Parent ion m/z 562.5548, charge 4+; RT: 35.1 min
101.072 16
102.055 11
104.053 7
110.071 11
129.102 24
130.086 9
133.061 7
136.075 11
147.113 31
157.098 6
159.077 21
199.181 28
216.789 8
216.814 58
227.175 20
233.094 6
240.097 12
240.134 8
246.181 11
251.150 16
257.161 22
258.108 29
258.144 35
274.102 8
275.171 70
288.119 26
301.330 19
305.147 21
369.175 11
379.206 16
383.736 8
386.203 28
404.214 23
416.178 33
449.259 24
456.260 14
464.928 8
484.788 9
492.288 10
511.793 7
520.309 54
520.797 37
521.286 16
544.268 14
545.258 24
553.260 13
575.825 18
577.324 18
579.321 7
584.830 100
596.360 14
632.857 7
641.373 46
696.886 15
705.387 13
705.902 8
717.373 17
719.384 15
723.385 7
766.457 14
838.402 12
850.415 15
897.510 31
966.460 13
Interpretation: LHQLSGSDQLEATAHSRIRK [confident, 99%]
Elemental formula: C94H159N33O31; Intensity explained: 40%; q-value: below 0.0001; Measured neutral mass: 2246.190 Da; Residues whose order the peaks leave open: L1-H2, G6-S7, T13-R19
Peak labels:
- 147.113: y1
- 484.788: y8^2
- 520.309: y9^2
- 584.830: y10^2
- 641.373: y11^2
- 251.150: b2
- 379.206: b3
- 492.288: b4
- 579.321: b5
- 723.385: b7
- 838.402: b8
- 966.460: b9
- 129.102: y1-H2O
- 130.086: y1-NH3
- 511.793: y9-NH3^2
- 575.825: y10-H2O^2
- 632.857: y11-NH3^2
- 696.886: y12-NH3^2
- 240.134: internal-LSG-H2O
- 258.144: internal-LSG
- 386.203: internal-QLSG
- 101.072: Q immonium
- 102.055: E immonium
- 110.071: H immonium

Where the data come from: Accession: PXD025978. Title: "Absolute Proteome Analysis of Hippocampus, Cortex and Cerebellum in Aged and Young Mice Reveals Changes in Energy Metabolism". Source species: Mus musculus. Experimental condition: strain: C57BL/10J; extract: SDS lysate, MED FASP LysC and trypsin digest. The digesting enzyme was trypsin. Peptides were fragmented with HCD and the spectra were recorded on Q Exactive HF.